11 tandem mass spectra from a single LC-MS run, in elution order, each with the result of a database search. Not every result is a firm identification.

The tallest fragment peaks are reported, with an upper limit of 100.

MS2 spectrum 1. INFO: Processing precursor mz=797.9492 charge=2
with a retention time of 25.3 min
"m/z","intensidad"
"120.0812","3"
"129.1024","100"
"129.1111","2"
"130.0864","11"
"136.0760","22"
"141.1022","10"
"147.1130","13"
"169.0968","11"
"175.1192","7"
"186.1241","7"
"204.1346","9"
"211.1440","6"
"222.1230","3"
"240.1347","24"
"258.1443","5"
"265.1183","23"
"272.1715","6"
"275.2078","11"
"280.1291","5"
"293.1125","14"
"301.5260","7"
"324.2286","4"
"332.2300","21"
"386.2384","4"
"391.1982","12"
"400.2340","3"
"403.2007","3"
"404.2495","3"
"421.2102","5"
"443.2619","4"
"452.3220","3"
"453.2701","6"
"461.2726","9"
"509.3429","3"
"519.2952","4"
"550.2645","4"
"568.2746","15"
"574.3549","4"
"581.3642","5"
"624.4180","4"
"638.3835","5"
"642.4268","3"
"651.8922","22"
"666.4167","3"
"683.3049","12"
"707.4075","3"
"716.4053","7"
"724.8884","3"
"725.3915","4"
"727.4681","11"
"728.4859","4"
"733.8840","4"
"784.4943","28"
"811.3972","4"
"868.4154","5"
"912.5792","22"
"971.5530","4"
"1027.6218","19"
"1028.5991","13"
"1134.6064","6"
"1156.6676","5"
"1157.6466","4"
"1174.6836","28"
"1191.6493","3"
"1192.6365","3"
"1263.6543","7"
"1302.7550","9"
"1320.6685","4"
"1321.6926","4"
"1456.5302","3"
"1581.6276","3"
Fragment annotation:
120.0812  imm. F
129.1024  y1-H2O
130.0864  y1-NH3
136.0760  imm. Y
147.1130  y1
211.1440  internal PL
240.1347  internal EK-H2O
258.1443  internal EK
265.1183  a2
293.1125  b2
324.2286  internal PLI
332.2300  y2
391.1982  internal KFD
403.2007  b3-H2O
421.2102  b3
443.2619  y3-H2O
452.3220  internal KPLI
453.2701  internal PLIE
461.2726  y3
519.2952  internal KFDK
550.2645  b4-H2O
568.2746  b4
574.3549  y4
638.3835  internal PLIEK(cam)
651.8922  y10^2
683.3049  b5
707.4075  y11-H2O^2
716.4053  y11^2
724.8884  b11^2
725.3915  b11^2 13C
784.4943  y6
811.3972  b6
912.5792  y7
1027.6218  y8
1134.6064  b9
1156.6676  y9-H2O
1157.6466  y9-NH3
1174.6836  y9
1263.6543  b10
1302.7550  y10
ID: YEKFDKPLIEK(cam)K
Estimated confidence: 65%
Other contenders: YEKFDKPLIE(cam)KK (prob. 10%)
The doubt is over which residue is modified.
Neutral mass: 1593.884 Da

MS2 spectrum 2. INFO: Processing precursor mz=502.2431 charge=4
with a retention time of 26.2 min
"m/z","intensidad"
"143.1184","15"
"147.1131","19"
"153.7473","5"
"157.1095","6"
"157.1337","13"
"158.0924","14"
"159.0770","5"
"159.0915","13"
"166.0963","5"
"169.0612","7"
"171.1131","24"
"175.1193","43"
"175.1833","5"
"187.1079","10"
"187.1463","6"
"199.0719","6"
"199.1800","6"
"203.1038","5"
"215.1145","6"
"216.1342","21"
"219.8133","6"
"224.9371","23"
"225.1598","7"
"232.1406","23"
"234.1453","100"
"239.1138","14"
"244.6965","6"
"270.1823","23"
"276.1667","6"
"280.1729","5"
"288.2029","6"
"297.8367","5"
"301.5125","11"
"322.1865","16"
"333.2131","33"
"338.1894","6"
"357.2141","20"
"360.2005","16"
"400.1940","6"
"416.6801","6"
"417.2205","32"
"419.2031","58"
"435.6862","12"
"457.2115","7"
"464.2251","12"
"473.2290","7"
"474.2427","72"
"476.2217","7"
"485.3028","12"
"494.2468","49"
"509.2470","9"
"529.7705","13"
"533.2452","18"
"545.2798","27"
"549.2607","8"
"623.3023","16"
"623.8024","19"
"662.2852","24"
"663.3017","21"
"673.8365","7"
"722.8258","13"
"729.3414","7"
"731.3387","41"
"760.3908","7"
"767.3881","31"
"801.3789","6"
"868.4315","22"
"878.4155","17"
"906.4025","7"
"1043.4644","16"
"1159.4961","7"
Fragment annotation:
157.1095  y1-H2O
158.0924  y1-NH3
175.1193  y1
215.1145  y2-NH3
232.1406  y2
360.2005  y3
400.1940  y4-NH3
417.2205  y4
419.2031  b3
457.2115  y5-NH3
474.2427  y5
476.2217  b4
509.2470  b9^2
533.2452  b5
545.2798  y6
623.3023  b11^2
623.8024  b11^2 13C
662.2852  b6
722.8258  b13-NH3^2
731.3387  b13^2
ID: RFN(deam)GGEAQRLDTDAGGQGR
Estimated confidence: 90%
Protein: Aldehyde dehydrogenase family protein (OGH68_26820, A0ABY6ICI6)
Organism: Streptomyces peucetius
Neutral mass: 2004.943 Da

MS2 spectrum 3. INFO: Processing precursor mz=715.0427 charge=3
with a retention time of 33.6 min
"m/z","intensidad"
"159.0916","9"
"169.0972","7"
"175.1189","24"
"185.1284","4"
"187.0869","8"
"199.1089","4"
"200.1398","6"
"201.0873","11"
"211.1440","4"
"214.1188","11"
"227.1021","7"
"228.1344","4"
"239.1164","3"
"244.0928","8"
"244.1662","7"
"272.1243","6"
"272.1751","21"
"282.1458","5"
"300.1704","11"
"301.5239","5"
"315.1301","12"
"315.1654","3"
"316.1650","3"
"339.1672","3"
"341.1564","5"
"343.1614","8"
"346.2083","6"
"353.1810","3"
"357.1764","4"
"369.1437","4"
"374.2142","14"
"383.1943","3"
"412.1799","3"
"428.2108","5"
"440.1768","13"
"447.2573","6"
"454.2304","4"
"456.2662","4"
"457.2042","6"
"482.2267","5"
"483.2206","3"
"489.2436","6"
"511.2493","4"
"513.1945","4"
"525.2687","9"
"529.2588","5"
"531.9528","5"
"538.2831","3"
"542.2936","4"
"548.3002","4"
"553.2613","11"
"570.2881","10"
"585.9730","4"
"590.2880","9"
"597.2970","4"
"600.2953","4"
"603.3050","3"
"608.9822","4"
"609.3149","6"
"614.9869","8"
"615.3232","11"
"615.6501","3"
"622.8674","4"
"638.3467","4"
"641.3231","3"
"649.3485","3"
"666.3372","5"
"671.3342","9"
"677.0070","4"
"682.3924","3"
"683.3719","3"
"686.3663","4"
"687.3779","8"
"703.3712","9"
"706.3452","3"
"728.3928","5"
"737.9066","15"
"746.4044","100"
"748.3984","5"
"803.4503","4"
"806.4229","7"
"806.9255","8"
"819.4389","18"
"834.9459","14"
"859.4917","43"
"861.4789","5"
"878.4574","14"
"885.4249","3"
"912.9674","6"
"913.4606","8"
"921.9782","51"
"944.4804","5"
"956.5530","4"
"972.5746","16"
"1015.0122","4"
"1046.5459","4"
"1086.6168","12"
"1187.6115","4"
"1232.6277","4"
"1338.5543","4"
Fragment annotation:
159.0916  imm. W
175.1189  y1
214.1188  internal AAA
272.1751  a2
300.1704  b2
456.2662  y4-NH3
585.9730  y17^3
614.9869  y18^3
615.3232  y18^3 13C
622.8674  y12^2
677.0070  y19^3
687.3779  y13^2
737.9066  y14^2
806.4229  y15^2
806.9255  y15^2 13C
834.9459  y16^2
878.4574  y17^2
912.9674  y18-H2O^2
913.4606  y18-NH3^2
921.9782  y18^2
944.4804  y9-NH3
1015.0122  y19^2
ID: LWSSGHTEAIVTTSQAAARR as its M+1 isotope
Estimated confidence: 90%
Protein: Gamma-glutamyl phosphate reductase (proA, A0ABY6I536)
Organism: Streptomyces peucetius
Neutral mass: 2142.106 Da (M+1 peak)

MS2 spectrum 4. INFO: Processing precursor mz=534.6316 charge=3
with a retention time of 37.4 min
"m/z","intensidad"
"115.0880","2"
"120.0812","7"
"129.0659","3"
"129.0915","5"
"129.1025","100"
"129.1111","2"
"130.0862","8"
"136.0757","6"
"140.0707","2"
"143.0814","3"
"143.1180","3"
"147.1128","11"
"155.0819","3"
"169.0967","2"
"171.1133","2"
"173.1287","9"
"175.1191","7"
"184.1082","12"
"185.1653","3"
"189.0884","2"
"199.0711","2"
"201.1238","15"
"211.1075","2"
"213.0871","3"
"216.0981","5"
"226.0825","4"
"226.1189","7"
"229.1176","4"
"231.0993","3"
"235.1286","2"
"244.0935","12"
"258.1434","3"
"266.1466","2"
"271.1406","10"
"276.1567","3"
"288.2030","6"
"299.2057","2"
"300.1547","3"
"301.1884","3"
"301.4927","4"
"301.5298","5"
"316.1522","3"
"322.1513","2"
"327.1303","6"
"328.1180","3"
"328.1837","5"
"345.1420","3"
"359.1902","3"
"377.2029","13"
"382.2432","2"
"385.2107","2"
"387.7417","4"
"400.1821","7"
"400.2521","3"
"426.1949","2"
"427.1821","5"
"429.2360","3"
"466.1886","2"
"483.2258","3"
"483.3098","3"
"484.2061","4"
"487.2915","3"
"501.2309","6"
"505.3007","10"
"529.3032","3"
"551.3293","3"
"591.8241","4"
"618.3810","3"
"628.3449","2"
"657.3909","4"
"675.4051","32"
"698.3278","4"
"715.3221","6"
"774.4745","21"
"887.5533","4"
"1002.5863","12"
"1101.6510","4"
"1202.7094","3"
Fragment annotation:
129.1025  a1
130.0862  y1-NH3
143.1180  internal GI-CO
147.1128  y1
171.1133  internal GI
173.1287  internal TV-CO
201.1238  internal TV
213.0871  internal ET-H2O
216.0981  internal NE-CO
226.0825  internal NE-H2O
229.1176  internal DI
231.0993  internal ET
244.0935  internal NE
258.1434  y2-H2O
271.1406  b2
276.1567  y2
299.2057  internal GIK
316.1522  internal TVD
327.1303  internal NET-H2O
345.1420  internal NET
359.1902  y3-H2O
377.2029  y3
385.2107  internal DIVG
387.7417  y7^2
400.1821  b3
429.2360  internal TVDI
483.2258  b4-H2O
484.2061  b4-NH3
487.2915  y4-H2O
501.2309  b4
505.3007  y4
551.3293  y10^2
618.3810  y5
657.3909  y6-H2O
675.4051  y6
715.3221  b6
774.4745  y7
887.5533  y8
1002.5863  y9
1101.6510  y10
1202.7094  y11
ID: (cam)-VNETVDIVGIKTEK
Estimated confidence: 70%
Neutral mass: 1600.873 Da

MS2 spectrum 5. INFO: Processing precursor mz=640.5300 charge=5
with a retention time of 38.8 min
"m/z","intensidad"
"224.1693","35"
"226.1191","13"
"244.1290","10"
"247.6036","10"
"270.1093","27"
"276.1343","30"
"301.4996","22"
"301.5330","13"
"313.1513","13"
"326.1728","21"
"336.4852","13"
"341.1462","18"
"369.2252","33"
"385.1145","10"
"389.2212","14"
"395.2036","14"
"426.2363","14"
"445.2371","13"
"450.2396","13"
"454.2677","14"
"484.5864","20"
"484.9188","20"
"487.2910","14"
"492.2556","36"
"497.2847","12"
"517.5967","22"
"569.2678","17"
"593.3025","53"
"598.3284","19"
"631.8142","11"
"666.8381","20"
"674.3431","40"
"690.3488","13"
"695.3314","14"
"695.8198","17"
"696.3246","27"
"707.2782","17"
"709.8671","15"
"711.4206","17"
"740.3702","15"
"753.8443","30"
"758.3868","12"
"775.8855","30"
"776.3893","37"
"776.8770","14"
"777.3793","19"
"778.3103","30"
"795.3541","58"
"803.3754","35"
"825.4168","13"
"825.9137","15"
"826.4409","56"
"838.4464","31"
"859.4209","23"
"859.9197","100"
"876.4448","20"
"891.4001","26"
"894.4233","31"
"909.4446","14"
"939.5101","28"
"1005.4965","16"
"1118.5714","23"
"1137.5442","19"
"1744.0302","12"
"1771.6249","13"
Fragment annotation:
276.1343  internal GFA
326.1728  internal PLD
395.2036  y3
454.2677  internal PLDK
487.2910  b5
492.2556  y4
517.5967  b15^3
593.3025  y5
598.3284  b6-H2O
666.8381  b13^2
674.3431  y12^2
709.8671  y13^2
740.3702  b14^2
775.8855  b15^2
776.3893  b15^2 13C
795.3541  y7
825.4168  b16^2
825.9137  b16^2 13C
894.4233  y8
1005.4965  y9-NH3
1137.5442  y10
ID: TTGKVEVTAHNHGFAVEAPLDKVSDTPYGR as its M+2 isotope
Estimated confidence: 90%
Protein: Carbamoyl phosphate synthase small chain (carA, A0ABY6I2T5)
Organism: Streptomyces peucetius
Neutral mass: 3197.614 Da (M+2 peak)

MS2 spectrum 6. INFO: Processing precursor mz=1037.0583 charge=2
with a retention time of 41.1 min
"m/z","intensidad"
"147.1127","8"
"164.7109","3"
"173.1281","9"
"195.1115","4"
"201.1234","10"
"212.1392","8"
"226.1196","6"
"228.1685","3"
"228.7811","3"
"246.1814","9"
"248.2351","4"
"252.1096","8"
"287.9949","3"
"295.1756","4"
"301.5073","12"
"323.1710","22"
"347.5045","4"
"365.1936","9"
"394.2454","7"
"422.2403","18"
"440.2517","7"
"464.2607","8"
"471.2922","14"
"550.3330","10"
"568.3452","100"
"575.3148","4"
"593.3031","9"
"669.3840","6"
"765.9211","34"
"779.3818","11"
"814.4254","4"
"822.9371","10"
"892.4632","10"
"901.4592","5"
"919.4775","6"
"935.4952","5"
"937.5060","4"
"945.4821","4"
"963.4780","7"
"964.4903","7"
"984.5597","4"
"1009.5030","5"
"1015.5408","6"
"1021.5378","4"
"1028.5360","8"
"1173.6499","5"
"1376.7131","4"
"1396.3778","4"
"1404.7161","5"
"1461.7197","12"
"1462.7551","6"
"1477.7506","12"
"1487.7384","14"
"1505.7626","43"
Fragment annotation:
147.1127  y1
173.1281  a2
195.1115  internal PP
201.1234  b2
226.1196  internal PQ
228.1685  y2-H2O
246.1814  y2
323.1710  internal PPQ
422.2403  internal PPQV
471.2922  y4
568.3452  y5
669.3840  y6
765.9211  y14^2
814.4254  y15-NH3^2
822.9371  y15^2
1028.5360  prec-NH3^2
1376.7131  a13
1404.7161  b13
1487.7384  b14-H2O
1505.7626  b14
ID: TVLN(deam)NTRTPATSFTPPQVK
Estimated confidence: 70%
Other contenders: TVLNN(deam)TRTPATSFTPPQVK (prob. 25%)
The doubt is over which residue is modified.
Protein: ABC transporter substrate-binding protein (OGH68_23870, A0ABY6IDD0)
Organism: Streptomyces peucetius
Neutral mass: 2072.102 Da

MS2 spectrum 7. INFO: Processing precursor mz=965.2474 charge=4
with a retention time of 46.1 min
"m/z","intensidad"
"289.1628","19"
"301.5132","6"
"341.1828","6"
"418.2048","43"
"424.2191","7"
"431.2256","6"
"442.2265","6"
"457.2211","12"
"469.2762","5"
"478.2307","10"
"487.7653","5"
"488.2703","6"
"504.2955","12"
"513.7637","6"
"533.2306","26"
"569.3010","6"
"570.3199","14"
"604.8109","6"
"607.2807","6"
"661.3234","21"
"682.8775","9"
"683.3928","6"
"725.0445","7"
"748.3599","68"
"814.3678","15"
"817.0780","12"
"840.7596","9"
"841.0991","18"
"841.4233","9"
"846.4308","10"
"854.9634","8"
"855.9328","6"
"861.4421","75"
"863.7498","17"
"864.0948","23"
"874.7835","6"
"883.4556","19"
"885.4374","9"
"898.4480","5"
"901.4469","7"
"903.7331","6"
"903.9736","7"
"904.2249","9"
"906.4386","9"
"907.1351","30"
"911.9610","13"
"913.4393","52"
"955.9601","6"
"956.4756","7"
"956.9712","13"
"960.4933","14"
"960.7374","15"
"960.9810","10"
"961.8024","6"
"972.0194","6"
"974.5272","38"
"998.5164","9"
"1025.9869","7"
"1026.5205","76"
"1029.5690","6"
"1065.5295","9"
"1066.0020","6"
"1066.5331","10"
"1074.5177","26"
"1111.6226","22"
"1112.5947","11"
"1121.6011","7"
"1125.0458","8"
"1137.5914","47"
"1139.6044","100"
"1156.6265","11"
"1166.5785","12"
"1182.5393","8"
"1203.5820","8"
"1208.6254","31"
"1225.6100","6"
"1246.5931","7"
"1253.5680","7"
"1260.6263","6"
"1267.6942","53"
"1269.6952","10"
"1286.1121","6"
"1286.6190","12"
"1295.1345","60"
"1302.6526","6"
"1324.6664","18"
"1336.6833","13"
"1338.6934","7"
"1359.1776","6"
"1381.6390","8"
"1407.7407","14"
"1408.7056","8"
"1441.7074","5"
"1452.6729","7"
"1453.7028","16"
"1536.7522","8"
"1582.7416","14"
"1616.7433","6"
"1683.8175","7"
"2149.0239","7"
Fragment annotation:
289.1628  y3
341.1828  internal PGSV
418.2048  y4
431.2256  y8^2
442.2265  internal PGSVT
457.2211  b8^2
487.7653  y9^2
488.2703  y9^2 13C
513.7637  b9^2
533.2306  y5
569.3010  y10^2
570.3199  b16^3
604.8109  y11^2
661.3234  y6
682.8775  b12^2
725.0445  b20^3
748.3599  y7
814.3678  b7
817.0780  b22^3
840.7596  b23^3
841.0991  b23^3 13C
854.9634  b16^2
861.4421  y8
863.7498  y24^3
883.4556  b24^3
885.4374  a8
906.4386  y25^3
907.1351  b25^3
913.4393  b8
960.4933  prec-NH3^4
960.7374  prec-NH3^4 13C
960.9810  prec-NH3^4 13C2
972.0194  b18^2
974.5272  y9
1025.9869  y18^2
1026.5205  b9
1065.5295  y19-H2O^2
1066.0020  y19-NH3^2
1074.5177  y19^2
1121.6011  b10-H2O
1125.0458  y20^2
1137.5914  y10
1139.6044  b10
1208.6254  y11
1246.5931  y23^2
1260.6263  b23^2
1267.6942  b11
1286.1121  y24-H2O^2
1286.6190  y24-NH3^2
1295.1345  y24^2
1324.6664  b24^2
1336.6833  y12
1359.1776  y25^2
1407.7407  y13
1441.7074  b26^2
1536.7522  y14
1683.8175  y15
ID: EDVERGQVIIKPGSVTPHTEFEAQAYILSKDEGGR as its M+2 isotope
Estimated confidence: 99%
Protein: Elongation factor Tu (tuf, A0ABY6ICY7)
Organism: Streptomyces peucetius
Neutral mass: 3856.960 Da (M+2 peak)

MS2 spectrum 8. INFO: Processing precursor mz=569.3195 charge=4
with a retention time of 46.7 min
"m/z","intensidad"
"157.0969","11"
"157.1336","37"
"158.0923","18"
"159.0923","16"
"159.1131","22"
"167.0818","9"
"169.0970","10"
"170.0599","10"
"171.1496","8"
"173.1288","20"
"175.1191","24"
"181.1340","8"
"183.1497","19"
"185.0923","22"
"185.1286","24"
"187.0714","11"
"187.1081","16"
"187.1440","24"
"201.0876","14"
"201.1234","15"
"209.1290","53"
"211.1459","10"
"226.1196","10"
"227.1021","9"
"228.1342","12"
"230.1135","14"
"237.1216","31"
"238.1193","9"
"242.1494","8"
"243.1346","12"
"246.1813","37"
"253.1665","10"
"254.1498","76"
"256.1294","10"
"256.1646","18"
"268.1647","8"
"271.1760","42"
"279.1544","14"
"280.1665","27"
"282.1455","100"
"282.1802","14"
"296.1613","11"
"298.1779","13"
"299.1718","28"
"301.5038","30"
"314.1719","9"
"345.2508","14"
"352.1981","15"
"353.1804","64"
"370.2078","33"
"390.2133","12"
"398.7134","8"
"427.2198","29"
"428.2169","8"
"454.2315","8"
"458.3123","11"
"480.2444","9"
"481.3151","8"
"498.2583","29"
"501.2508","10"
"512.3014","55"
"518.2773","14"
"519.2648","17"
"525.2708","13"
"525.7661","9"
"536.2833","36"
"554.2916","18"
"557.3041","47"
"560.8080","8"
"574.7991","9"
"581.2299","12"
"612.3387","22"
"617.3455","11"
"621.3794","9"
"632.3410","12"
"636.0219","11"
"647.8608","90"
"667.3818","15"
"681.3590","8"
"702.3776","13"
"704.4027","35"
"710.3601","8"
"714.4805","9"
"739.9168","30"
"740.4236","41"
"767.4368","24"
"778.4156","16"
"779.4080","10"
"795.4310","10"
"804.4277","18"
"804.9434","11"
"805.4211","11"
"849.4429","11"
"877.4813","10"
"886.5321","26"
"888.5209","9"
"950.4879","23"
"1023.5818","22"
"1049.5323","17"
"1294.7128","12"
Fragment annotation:
157.0969  internal PS-CO
157.1336  internal IA-CO
158.0923  a1
167.0818  internal PS-H2O
169.0970  internal AP
173.1288  y3^2
185.0923  internal PS
185.1286  internal IA
201.0876  internal EA
201.1234  internal SL
228.1342  internal QV
238.1193  internal APS-H2O
242.1494  internal IQ
243.1346  internal LE
246.1813  y2
256.1294  internal APS
256.1646  internal AIA
271.1760  a2
280.1665  internal PSL-H2O
282.1455  b2-NH3
282.1802  internal IAP
296.1613  internal LEA-H2O
298.1779  internal PSL
299.1718  b2
314.1719  internal LEA
345.2508  y3
352.1981  b3-H2O
353.1804  b3-NH3
370.2078  b3
427.2198  internal PSLE
498.2583  internal PSLEA
512.3014  y9^2
536.2833  b5-H2O
554.2916  b5
612.3387  y11^2
647.8608  y12^2
667.3818  b6
704.4027  y13^2
714.4805  y6
739.9168  y14^2
740.4236  y14^2 13C
778.4156  b7-H2O
779.4080  b7-NH3
795.4310  y15-H2O^2
804.4277  y15^2
849.4429  b8-H2O
886.5321  y8
1023.5818  y9
1294.7128  y12
ID: (cam)-QIAPSLEAIAAEHGDKIQVVK
Estimated confidence: 65%
Neutral mass: 2273.249 Da

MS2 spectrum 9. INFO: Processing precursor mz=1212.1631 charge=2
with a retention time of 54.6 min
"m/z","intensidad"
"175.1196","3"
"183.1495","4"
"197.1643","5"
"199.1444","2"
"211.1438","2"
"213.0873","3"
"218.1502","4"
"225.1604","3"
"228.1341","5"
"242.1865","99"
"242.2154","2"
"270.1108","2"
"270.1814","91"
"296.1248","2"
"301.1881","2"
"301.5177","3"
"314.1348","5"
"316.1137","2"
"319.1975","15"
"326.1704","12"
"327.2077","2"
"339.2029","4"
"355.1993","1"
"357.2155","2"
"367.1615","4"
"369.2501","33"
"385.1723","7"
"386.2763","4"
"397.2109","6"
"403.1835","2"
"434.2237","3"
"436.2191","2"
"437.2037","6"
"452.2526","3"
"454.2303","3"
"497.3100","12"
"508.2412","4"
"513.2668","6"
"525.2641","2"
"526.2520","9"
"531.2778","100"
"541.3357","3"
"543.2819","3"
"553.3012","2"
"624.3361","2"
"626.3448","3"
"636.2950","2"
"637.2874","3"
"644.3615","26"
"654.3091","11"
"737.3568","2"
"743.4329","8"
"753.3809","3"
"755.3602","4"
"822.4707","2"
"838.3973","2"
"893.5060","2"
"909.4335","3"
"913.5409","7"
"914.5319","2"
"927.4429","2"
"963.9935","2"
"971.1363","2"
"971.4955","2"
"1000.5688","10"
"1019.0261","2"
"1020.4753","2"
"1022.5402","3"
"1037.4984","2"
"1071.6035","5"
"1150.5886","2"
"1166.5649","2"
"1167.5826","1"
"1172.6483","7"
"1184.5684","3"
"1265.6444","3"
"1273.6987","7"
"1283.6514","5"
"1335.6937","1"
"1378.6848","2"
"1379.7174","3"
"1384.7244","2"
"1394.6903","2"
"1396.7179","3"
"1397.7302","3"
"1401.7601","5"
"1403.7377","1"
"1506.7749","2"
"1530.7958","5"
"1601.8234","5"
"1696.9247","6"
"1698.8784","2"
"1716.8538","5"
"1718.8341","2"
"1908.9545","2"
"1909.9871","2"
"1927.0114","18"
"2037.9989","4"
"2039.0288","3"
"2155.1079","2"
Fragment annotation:
183.1495  internal PL-CO
199.1444  internal VV
211.1438  internal PL
213.0873  internal PD
218.1502  y2
228.1341  internal VQ
242.1865  a2
270.1814  b2
296.1248  internal PDT-H2O
301.1881  y3-H2O
314.1348  internal PDT
316.1137  internal DAE
319.1975  y3
326.1704  internal PLD
339.2029  internal QPL
357.2155  internal SGLV
369.2501  b3
385.1723  internal PDTA
397.2109  internal PLDA
434.2237  y4
454.2303  internal QPLD
497.3100  b4
513.2668  y5-H2O
526.2520  internal PLDAE
531.2778  y5
626.3448  y6-H2O
644.3615  y6
654.3091  internal PLDAEQ
743.4329  y7
822.4707  b7
893.5060  b8
913.5409  y9
963.9935  y19^2
1000.5688  y10
1019.0261  y20-H2O^2
1022.5402  b9
1071.6035  y11
1172.6483  y12
1273.6987  y13
1335.6937  b12-NH3
1384.7244  y14-NH3
1401.7601  y14
1530.7958  y15
1601.8234  y16
1698.8784  y17-H2O
1716.8538  y17
1909.9871  y19-NH3
1927.0114  y19
ID: (cam)-IVVQPLDAEQTTASGLVIPDTAK
Estimated confidence: 70%
Neutral mass: 2422.312 Da

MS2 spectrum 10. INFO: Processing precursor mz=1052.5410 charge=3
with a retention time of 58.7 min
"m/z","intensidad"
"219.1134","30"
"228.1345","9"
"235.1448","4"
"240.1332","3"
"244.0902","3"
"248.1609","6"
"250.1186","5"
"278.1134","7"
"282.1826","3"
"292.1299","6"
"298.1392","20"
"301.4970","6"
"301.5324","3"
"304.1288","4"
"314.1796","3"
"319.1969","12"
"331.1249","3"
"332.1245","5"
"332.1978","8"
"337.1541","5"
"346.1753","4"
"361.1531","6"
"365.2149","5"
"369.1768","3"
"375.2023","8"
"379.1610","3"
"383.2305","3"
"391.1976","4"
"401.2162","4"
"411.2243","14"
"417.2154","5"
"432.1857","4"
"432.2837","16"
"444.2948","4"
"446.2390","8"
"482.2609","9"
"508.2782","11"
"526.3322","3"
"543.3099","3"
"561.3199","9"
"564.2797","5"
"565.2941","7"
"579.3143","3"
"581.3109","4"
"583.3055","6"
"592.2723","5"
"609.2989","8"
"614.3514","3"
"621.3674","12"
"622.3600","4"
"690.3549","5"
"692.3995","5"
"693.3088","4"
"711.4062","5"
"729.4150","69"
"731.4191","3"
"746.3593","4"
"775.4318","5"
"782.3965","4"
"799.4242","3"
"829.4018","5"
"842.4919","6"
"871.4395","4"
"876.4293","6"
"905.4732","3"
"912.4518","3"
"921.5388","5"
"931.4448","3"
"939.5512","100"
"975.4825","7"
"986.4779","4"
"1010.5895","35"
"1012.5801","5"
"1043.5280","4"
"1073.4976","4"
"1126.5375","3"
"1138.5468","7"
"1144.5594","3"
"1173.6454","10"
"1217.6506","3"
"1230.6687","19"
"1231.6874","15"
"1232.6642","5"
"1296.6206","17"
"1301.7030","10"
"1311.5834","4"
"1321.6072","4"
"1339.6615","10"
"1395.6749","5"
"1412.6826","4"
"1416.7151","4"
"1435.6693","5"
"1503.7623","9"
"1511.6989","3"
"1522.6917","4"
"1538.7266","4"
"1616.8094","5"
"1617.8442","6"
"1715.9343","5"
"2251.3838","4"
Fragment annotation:
219.1134  b2
228.1345  internal LN
244.0902  internal DAG
248.1609  y2
250.1186  internal NY-CO
278.1134  internal NY
282.1826  internal APL
292.1299  internal AGY
298.1392  internal PAE
314.1796  internal GQK
319.1969  y3
331.1249  internal SDAG
332.1978  b3
365.2149  y7^2
375.2023  internal FLN
379.1610  internal NYT
391.1976  internal LNY
411.2243  internal LPAE
432.2837  y4
446.2390  b4
482.2609  internal PAEIA
508.2782  internal PLPAE
543.3099  y5-H2O
561.3199  y5
581.3109  a5
583.3055  internal PAEIAT
592.2723  b5-NH3
609.2989  b5
614.3514  y6-H2O
711.4062  y7-H2O
729.4150  y7
842.4919  y8
921.5388  y9-H2O
939.5512  y9
1010.5895  y10
1173.6454  y11
1230.6687  y12
1301.7030  y13
1311.5834  b12
1416.7151  y14
1503.7623  y15
1538.7266  b14
1715.9343  y17
ID: AFLNYTASEEGQKVLSDAGYAPLPAEIATK as its M+1 isotope
Estimated confidence: 99%
Neutral mass: 3154.601 Da (M+1 peak)

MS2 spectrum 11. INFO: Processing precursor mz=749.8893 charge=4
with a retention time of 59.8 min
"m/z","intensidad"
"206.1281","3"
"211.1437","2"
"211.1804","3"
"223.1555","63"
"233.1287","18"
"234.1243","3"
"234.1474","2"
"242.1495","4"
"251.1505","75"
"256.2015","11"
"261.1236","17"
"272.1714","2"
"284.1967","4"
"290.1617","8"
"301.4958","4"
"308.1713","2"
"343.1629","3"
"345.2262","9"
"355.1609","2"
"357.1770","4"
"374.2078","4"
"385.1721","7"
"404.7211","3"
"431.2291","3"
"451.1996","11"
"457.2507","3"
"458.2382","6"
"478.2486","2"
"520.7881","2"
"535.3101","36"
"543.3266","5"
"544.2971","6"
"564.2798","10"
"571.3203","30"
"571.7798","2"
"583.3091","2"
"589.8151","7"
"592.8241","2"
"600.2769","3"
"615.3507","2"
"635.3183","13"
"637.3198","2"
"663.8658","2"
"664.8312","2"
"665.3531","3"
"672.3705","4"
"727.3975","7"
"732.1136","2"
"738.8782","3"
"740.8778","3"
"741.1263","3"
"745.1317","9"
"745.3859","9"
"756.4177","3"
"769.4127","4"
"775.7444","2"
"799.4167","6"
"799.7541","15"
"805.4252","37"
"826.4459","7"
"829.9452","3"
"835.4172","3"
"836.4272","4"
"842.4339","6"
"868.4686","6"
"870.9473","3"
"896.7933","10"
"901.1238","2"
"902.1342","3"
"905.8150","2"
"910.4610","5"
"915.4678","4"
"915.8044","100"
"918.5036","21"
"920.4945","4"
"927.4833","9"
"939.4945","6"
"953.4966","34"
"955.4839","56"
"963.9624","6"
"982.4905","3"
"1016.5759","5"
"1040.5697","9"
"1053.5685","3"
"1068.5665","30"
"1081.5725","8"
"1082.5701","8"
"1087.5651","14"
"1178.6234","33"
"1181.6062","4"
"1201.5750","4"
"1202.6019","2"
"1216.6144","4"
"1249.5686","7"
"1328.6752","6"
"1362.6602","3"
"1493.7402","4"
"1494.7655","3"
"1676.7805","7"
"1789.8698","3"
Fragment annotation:
223.1555  a2
242.1495  internal AVA
251.1505  b2
290.1617  b3-H2O
308.1713  b3
345.2262  y3
357.1770  internal DAVA
535.3101  y10^2
571.3203  y5
571.7798  b10^2
592.8241  y11^2
600.2769  b5
663.8658  y13^2
672.3705  y6
727.3975  y21^3
745.1317  prec-H2O^4
745.3859  prec-NH3^4
799.4167  y23^3
799.7541  y23^3 13C
835.4172  b15^2
842.4339  y24^3
868.4686  y8-NH3
870.9473  b16^2
896.7933  y25^3
915.8044  y26^3
927.4833  y18^2
939.4945  y9-NH3
953.4966  y27^3
963.9624  b18^2
1081.5725  y21-H2O^2
ID: HLGYESEAVRIEDAVAADLAGRTPEAVR as its M+1 isotope
Estimated confidence: 99%
Neutral mass: 2995.528 Da (M+1 peak)

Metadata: The sample was prepared from Streptomyces peucetius subsp. caesius. Proteolytic enzyme: trypsin. Fragment spectra were generated by HCD and measured on Q Exactive HF.